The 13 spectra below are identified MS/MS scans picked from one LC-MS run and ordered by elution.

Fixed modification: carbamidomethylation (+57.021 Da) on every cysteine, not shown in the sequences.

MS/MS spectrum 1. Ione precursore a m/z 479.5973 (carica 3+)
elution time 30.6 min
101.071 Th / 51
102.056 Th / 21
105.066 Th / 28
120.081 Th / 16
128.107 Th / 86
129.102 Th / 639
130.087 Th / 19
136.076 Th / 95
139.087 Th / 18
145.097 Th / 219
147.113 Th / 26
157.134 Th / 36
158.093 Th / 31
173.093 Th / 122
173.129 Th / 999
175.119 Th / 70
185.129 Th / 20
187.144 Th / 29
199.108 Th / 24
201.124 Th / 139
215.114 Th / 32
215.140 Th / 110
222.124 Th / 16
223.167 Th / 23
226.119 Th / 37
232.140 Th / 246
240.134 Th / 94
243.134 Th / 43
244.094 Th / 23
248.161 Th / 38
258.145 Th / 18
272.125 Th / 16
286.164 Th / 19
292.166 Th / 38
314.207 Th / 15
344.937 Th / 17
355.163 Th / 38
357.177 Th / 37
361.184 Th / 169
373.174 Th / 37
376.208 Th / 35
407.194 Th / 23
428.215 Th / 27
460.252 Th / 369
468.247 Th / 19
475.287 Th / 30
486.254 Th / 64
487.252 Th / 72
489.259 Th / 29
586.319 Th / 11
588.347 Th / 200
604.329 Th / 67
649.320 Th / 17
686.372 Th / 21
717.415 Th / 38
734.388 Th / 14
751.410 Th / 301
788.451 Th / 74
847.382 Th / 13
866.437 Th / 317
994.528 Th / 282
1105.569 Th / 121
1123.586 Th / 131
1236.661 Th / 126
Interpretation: SILEKDYKVEGR 99%
Formula: C63H105N17O21 | Monoisotopic mass: 1435.7671 Da | Bonds covered: 10 of 11 | Measured neutral mass: 1435.770 Da
Marked peaks: imm. E 102.056, imm. Y 136.076, y1-NH3 158.093, a2 173.129, y1 175.119, b2 201.124, y2-NH3 215.114, internal-LE-CO 215.140, y2 232.140, internal-EK-H2O 240.134, internal-LE 243.134, internal-EK 258.145, y5-NH3^2+ 286.164, internal-YK 292.166, b3 314.207, internal-EKD-H2O 355.163, y3 361.184, internal-EKD 373.174, y6^2+ 376.208, internal-KDY 407.194, y4 460.252, internal-LEKD 486.254, y5 588.347, b6 686.372, y6-NH3 734.388, y6 751.410, y7 866.437, y8 994.528, y9-H2O 1105.569, y10 1236.661

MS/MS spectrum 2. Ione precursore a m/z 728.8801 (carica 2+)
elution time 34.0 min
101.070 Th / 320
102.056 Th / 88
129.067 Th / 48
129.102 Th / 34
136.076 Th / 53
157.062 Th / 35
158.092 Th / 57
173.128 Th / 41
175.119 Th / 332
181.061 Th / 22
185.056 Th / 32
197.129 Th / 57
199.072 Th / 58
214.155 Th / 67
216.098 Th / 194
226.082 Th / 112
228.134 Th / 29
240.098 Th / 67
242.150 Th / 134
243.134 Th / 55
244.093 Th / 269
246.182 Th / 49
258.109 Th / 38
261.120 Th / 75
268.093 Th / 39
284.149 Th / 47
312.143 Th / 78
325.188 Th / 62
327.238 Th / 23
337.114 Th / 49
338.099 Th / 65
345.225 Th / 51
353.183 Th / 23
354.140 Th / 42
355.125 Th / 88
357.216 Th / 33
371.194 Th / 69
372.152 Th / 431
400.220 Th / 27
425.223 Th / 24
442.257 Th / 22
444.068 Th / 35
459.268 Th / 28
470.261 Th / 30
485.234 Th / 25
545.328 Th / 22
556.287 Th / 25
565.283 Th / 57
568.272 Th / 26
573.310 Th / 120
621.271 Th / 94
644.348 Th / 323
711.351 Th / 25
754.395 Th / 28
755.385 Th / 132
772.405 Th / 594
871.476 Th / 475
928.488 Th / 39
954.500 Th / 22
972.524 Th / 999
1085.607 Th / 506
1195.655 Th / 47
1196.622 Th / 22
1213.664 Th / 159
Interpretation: NEQLTVQANNGIR 99%
Formula: C59H101N21O22 | Monoisotopic mass: 1455.7430 Da | Bonds covered: 10 of 12 | Measured neutral mass: 1455.746 Da
Marked peaks: imm. Q 101.070, imm. E 102.056, y1-NH3 158.092, y1 175.119, internal-QL-CO 214.155, a2 216.098, b2-H2O 226.082, internal-VQ 228.134, internal-EQ-H2O 240.098, internal-QL 242.150, b2 244.093, internal-EQ 258.109, y3 345.225, internal-EQL-H2O 353.183, b3-H2O 354.140, b3-NH3 355.125, internal-EQL 371.194, b3 372.152, internal-TVQA 400.220, y4 459.268, b4 485.234, y5-NH3 556.287, b5-H2O 568.272, y5 573.310, y6 644.348, y7-NH3 755.385, y7 772.405, y8 871.476, y9 972.524, y10 1085.607, y11-H2O 1195.655, y11 1213.664

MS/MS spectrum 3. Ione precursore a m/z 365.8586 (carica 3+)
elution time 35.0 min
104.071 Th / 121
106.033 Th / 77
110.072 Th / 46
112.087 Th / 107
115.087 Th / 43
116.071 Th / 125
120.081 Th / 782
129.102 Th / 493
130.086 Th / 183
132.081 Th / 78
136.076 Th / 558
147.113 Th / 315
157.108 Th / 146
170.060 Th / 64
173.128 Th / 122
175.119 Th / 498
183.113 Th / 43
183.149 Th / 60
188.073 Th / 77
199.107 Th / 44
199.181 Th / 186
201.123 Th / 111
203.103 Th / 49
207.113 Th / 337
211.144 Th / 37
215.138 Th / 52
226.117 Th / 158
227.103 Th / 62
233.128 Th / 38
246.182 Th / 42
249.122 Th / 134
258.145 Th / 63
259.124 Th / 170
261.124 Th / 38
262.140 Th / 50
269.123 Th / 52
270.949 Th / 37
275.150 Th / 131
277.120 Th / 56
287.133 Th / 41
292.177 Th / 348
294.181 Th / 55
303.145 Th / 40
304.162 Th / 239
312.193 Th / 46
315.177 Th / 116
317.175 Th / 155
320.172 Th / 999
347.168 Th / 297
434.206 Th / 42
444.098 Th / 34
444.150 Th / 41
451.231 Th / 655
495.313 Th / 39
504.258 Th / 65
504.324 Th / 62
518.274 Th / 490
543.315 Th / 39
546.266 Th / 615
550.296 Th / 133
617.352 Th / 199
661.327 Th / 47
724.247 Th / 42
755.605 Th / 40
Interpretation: RYPEVFER 99%
Formula: C50H74N14O14 | Monoisotopic mass: 1094.5509 Da | Bonds covered: 5 of 7 | Measured neutral mass: 1094.554 Da
Marked peaks: imm. R-NH3 112.087, imm. F 120.081, imm. Y 136.076, y1-H2O 157.108, y1 175.119, internal-PE-CO 199.107, y3^2+ 226.117, internal-PE 227.103, internal-YP-CO 233.128, internal-FE-CO 249.122, internal-YP 261.124, internal-FE 277.120, y2-NH3 287.133, a2 292.177, b2-NH3 303.145, y2 304.162, b2 320.172, y3-NH3 434.206, y3 451.231, a4 518.274, b4 546.266, y4 550.296, y5-H2O 661.327

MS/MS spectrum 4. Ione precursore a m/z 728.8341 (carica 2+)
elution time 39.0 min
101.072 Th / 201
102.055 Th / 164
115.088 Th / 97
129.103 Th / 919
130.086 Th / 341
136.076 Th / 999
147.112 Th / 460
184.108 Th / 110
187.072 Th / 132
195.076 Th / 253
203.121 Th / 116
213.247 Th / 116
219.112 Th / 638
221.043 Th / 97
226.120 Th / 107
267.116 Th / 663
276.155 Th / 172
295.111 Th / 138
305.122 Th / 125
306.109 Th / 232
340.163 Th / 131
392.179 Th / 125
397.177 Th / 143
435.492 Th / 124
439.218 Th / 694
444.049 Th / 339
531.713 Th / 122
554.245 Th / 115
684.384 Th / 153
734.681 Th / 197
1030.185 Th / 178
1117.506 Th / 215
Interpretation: NPQTGEYLDYEK 90%
Formula: C64H93N15O24 | Monoisotopic mass: 1455.6518 Da | Bonds covered: 5 of 11 | Measured neutral mass: 1455.654 Da
Marked peaks: imm. Q 101.072, imm. E 102.055, y1-H2O 129.103, y1-NH3 130.086, imm. Y 136.076, y1 147.112, a2 184.108, internal-GE 187.072, b2-NH3 195.076, internal-PQ 226.120, y2 276.155, b3 340.163, internal-YLD 392.179, y3 439.218, y4 554.245, y9 1117.506

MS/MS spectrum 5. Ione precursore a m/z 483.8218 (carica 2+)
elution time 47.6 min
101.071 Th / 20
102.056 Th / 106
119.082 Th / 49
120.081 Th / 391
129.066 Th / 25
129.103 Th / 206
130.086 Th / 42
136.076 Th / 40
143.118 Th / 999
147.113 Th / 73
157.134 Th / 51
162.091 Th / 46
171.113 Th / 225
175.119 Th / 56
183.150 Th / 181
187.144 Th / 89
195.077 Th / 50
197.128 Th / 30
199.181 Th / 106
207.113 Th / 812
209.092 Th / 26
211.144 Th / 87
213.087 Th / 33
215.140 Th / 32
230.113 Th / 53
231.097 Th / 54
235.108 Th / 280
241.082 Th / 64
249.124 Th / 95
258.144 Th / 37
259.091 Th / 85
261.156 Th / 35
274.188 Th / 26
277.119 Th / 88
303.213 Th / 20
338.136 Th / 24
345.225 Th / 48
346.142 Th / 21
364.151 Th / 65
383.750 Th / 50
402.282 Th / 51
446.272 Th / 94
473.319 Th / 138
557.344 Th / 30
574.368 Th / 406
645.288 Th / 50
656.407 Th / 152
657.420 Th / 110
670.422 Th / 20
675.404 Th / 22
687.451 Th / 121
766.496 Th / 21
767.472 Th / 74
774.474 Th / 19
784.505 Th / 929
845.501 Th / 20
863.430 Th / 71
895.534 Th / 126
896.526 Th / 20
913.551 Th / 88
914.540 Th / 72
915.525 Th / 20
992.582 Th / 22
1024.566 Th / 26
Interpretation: VPIIVAINK 90%
Formula: C46H83N11O11 | Monoisotopic mass: 965.6274 Da | Bonds covered: 4 of 8 | Measured neutral mass: 965.629 Da
Marked peaks: y1-H2O 129.103, y1-NH3 130.086, y1 147.113, b2 197.128, y2 261.156, y6 657.420
Likely also present: GLSFEEPLTAVRK (3+, m/z 482.94): b2 171.113, b3 258.144, y2 303.213, y3 402.282, y4 473.319, y5 574.368, y6 687.451, y7 784.505, y8 913.551

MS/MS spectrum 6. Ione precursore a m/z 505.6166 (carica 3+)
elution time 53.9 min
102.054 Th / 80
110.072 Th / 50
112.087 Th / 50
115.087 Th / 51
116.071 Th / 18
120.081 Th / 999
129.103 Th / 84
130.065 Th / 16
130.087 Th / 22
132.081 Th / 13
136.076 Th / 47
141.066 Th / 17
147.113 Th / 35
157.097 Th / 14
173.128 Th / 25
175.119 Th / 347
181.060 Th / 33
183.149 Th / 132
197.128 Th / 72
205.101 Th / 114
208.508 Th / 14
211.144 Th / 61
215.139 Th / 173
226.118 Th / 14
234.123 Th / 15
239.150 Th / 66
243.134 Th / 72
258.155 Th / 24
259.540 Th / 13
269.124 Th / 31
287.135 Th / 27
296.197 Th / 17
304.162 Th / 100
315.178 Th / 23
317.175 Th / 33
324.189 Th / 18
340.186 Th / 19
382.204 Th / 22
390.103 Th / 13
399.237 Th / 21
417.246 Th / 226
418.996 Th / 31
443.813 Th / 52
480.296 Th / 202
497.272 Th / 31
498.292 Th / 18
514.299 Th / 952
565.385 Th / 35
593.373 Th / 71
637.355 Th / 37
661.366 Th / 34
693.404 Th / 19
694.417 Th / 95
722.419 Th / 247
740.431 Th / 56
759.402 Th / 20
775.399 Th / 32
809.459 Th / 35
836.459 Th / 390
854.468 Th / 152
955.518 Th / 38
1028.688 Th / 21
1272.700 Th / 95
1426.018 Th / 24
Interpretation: ELVRLENFPLER 99%
Formula: C68H111N19O20 | Monoisotopic mass: 1513.8253 Da | Bonds covered: 8 of 11 | Measured neutral mass: 1513.828 Da
Marked peaks: a1 102.054, imm. R-NH3 112.087, imm. F 120.081, y1 175.119, internal-PL-CO 183.149, internal-PL 211.144, a2 215.139, b2 243.134, y2-NH3 287.135, y2 304.162, b3-H2O 324.189, internal-PLE 340.186, y3-H2O 399.237, y3 417.246, b4-H2O 480.296, y4-NH3 497.272, y4 514.299, b5-H2O 593.373, y5 661.366, y11^2+ 693.404, b6-H2O 722.419, b6 740.431, b7-H2O 836.459, b7 854.468, y10 1272.700

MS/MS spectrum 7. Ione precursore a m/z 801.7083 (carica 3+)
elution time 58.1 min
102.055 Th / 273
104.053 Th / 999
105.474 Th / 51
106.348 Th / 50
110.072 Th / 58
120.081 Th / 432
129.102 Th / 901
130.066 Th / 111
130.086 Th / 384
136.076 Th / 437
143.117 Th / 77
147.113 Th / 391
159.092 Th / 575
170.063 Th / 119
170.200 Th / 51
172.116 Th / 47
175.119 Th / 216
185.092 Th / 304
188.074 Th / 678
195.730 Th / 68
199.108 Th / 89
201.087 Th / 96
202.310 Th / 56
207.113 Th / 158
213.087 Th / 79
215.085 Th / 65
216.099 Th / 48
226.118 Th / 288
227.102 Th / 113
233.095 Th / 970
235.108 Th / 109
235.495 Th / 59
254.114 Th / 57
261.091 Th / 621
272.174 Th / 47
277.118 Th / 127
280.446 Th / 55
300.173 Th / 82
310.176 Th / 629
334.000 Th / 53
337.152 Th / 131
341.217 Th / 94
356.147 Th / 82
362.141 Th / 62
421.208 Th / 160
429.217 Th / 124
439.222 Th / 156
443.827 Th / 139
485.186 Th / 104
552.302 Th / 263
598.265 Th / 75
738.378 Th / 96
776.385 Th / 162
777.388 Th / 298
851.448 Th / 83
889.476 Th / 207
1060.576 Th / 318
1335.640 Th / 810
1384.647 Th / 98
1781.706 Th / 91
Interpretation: METTSFENKPEEELWLEYK 90%
Formula: C108H159N23O37S | Monoisotopic mass: 2402.0988 Da | Bonds covered: 8 of 18 | Measured neutral mass: 2402.103 Da
Marked peaks: imm. E 102.055, imm. M 104.053, imm. F 120.081, y1-H2O 129.102, y1-NH3 130.086, imm. Y 136.076, y1 147.113, imm. W 159.092, internal-PE-CO 199.108, internal-SF-CO 207.113, internal-PE 227.102, a2 233.095, internal-SF 235.108, b2 261.091, internal-FE 277.118, y2 310.176, internal-PEE 356.147, b3 362.141, y3-H2O 421.208, y3 439.222, internal-PEEE 485.186, y4 552.302, y5 738.378, y10 1335.640

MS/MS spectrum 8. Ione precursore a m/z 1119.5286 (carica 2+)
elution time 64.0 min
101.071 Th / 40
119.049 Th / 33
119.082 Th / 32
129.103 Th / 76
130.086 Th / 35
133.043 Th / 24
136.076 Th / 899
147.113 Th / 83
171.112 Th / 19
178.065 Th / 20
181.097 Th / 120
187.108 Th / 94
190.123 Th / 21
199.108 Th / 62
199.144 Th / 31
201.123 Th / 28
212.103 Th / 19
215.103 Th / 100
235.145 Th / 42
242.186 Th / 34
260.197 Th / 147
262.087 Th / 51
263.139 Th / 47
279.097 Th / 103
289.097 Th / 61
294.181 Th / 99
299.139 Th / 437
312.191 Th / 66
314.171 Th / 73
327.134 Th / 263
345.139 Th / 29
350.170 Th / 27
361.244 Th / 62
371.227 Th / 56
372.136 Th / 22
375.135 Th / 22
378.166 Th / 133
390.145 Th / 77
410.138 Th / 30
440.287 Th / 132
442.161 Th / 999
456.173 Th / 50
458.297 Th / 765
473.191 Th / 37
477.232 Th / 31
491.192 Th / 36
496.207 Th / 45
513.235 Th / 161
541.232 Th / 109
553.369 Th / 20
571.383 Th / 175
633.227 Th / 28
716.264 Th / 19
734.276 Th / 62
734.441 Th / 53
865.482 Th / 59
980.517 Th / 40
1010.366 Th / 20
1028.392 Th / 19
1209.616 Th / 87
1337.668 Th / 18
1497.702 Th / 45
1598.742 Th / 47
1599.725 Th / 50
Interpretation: YYDVVTCQTQDMYLPTLK 99%
Formula: C100H152N22O32S2 | Monoisotopic mass: 2237.0384 Da | Bonds covered: 15 of 17 | Measured neutral mass: 2237.043 Da
Marked peaks: imm. Q 101.071, y1-H2O 129.103, y1-NH3 130.086, imm. C(cam) 133.043, imm. Y 136.076, y1 147.113, internal-PT-CO 171.112, internal-PT-H2O 181.097, internal-DV-CO 187.108, internal-PT 199.108, internal-VV 199.144, internal-VT 201.123, internal-DV 215.103, y2-H2O 242.186, y2 260.197, internal-TC 262.087, internal-YD 279.097, internal-CQ 289.097, internal-LPT-H2O 294.181, a2 299.139, internal-LPT 312.191, internal-DVV 314.171, b2 327.134, internal-TQD 345.139, y3 361.244, internal-TCQ-H2O 372.136, internal-QDM 375.135, internal-YDV 378.166, internal-TCQ 390.145, internal-DMY 410.138, y4-H2O 440.287, b3 442.161, y4 458.297, internal-YDVV 477.232, internal-TCQT 491.192, a4 513.235, b4 541.232, y5-H2O 553.369, y5 571.383, y6 734.441, y7 865.482, y8 980.517, y10 1209.616, y11 1337.668, y12 1497.702, y13 1598.742

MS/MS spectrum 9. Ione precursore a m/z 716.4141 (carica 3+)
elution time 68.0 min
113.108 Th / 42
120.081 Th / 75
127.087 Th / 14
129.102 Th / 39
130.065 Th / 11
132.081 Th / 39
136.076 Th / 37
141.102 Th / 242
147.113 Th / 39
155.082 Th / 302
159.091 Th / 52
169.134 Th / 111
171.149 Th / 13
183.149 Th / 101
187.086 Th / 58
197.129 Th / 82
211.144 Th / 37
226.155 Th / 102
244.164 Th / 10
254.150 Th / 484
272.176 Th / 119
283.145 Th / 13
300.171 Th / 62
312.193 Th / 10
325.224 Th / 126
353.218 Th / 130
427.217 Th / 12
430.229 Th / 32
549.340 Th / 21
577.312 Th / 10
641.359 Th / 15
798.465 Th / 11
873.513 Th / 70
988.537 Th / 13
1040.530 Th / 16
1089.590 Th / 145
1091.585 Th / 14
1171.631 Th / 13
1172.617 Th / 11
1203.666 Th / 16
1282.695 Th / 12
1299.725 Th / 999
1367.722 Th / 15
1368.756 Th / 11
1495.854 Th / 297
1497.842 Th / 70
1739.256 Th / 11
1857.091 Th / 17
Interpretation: LWPGVVPVPITDSIREQLK 90%
Formula: C100H163N25O27 | Monoisotopic mass: 2146.2150 Da | Bonds covered: 7 of 18 | Measured neutral mass: 2146.220 Da
Marked peaks: internal-PG-CO 127.087, y1-H2O 129.102, y1 147.113, internal-PG 155.082, imm. W 159.091, internal-VP-CO 169.134, internal-PI-CO 183.149, internal-VP 197.129, internal-PI 211.144, internal-PGV 254.150, a2 272.176, b2 300.171, internal-PIT 312.193, internal-PGVV 353.218, internal-PITD 427.217, internal-PGVVPV 549.340, y11-H2O^2+ 641.359, y7 873.513, y8 988.537, y9 1089.590, y11-NH3 1282.695, y11 1299.725, y13 1495.854

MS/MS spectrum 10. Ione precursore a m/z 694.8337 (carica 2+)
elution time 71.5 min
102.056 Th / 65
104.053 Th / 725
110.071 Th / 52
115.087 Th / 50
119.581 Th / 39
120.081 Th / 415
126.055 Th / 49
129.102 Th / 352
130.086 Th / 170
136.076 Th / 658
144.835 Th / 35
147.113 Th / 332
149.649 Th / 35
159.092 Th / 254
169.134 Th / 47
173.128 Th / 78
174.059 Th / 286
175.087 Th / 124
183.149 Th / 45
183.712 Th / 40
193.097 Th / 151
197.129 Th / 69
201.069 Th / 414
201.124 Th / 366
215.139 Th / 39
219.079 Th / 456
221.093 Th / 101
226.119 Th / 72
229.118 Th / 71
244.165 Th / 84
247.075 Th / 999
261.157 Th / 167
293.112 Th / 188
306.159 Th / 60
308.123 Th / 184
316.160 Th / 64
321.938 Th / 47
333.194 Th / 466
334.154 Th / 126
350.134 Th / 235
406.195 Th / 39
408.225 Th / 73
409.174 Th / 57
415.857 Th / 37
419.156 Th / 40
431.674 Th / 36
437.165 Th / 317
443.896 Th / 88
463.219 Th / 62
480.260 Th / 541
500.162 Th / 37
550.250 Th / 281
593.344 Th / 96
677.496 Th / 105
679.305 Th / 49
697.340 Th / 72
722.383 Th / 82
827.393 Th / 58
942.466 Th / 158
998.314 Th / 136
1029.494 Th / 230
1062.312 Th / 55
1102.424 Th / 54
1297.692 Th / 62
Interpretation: MDISGYEIFWK 99%
Formula: C66H93N13O18S | Monoisotopic mass: 1387.6482 Da | Bonds covered: 8 of 10 | Measured neutral mass: 1387.653 Da
Marked peaks: imm. E 102.056, imm. M 104.053, imm. F 120.081, y1-H2O 129.102, y1-NH3 130.086, imm. Y 136.076, y1 147.113, imm. W 159.092, internal-IS-CO 173.128, internal-GY-CO 193.097, internal-IS 201.124, a2 219.079, internal-GY 221.093, internal-DI 229.118, b2 247.075, internal-YE 293.112, internal-FW-CO 306.159, internal-SGY 308.123, y2-NH3 316.160, y2 333.194, internal-FW 334.154, internal-GYE 350.134, internal-YEI 406.195, internal-SGYE 437.165, y7-NH3^2+ 463.219, y3 480.260, y4 593.344, y5 722.383, y7 942.466, y8 1029.494

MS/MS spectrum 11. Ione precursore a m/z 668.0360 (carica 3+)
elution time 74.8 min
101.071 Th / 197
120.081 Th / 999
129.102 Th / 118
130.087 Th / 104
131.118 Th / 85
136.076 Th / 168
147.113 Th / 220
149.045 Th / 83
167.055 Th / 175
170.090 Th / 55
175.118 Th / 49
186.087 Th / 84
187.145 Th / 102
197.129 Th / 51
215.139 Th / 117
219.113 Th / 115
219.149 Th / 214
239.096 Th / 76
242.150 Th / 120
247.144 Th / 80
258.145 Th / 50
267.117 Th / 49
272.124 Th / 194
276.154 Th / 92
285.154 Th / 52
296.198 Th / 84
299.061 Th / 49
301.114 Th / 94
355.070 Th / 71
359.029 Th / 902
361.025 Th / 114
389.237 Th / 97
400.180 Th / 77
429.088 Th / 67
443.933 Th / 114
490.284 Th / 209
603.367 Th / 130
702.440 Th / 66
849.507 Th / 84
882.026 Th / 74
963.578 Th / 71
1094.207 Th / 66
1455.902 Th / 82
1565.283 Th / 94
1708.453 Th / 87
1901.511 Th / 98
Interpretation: LQDGVQVNADLFVLTLEK 90%
Formula: C90H148N22O29 | Monoisotopic mass: 2001.0783 Da | Bonds covered: 8 of 17 | Measured neutral mass: 2001.086 Da
Marked peaks: imm. Q 101.071, imm. F 120.081, y1-H2O 129.102, y1-NH3 130.087, y1 147.113, b2 242.150, y2-H2O 258.145, internal-DGV 272.124, y2 276.154, internal-GVQ 285.154, internal-QDG 301.114, y3 389.237, internal-QDGV 400.180, y4 490.284, y5 603.367, y6 702.440, y7 849.507

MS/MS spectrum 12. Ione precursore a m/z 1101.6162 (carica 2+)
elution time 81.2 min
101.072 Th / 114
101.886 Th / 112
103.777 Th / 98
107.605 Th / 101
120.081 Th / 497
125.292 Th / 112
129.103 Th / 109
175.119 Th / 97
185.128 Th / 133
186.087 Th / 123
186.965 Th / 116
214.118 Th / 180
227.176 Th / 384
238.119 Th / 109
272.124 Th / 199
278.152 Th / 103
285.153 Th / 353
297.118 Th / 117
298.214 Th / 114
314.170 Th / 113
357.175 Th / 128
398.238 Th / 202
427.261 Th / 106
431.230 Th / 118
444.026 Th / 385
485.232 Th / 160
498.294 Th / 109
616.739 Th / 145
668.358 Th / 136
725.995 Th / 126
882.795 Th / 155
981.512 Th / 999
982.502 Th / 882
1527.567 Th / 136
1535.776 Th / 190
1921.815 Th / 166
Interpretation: LLAEANVIGNLLPGTTFSLMK 90%
Formula: C100H168N24O29S | Monoisotopic mass: 2201.2130 Da | Bonds covered: 6 of 20 | Measured neutral mass: 2201.218 Da
Marked peaks: imm. F 120.081, y1-H2O 129.103, b2 227.176, internal-AEA 272.124, y2 278.152, b3 298.214, internal-LAE 314.170, b4 427.261, b5 498.294, y9 981.512

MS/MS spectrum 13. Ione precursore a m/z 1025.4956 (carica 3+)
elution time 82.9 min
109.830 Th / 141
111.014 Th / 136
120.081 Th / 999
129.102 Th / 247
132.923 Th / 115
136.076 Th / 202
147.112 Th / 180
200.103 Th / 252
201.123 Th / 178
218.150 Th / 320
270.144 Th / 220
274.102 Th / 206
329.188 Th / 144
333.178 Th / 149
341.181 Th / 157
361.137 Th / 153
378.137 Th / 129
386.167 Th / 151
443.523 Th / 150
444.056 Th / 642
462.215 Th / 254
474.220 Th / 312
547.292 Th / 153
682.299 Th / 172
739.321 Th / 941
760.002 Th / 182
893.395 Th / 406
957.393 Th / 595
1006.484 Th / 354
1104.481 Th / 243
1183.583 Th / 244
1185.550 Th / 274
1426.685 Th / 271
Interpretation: ISSADPSNSSSAFAQLTNILLAM[+15.9949]GGYEDAK 90%
Formula: C131H208N34O49S | Monoisotopic mass: 3073.4550 Da | Bonds covered: 11 of 29 | Measured neutral mass: 3073.465 Da
Marked peaks: imm. F 120.081, y1-H2O 129.102, imm. Y 136.076, y1 147.112, internal-AQ 200.103, b2 201.123, y2 218.150, b3-H2O 270.144, internal-SAD 274.102, y3 333.178, b4-H2O 341.181, internal-SSAD 361.137, internal-PSNS 386.167, y4 462.215, b5 474.220, y6 682.299, y7 739.321, y9-CH4SO 893.395, y9 957.393, y10-CH4SO 1006.484, b12 1104.481, y11 1183.583

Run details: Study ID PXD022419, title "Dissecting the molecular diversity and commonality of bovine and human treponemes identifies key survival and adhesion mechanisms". Experimental condition: material: cell pellet. Enzyme used for proteolysis: trypsin. Instrument: Q Exactive.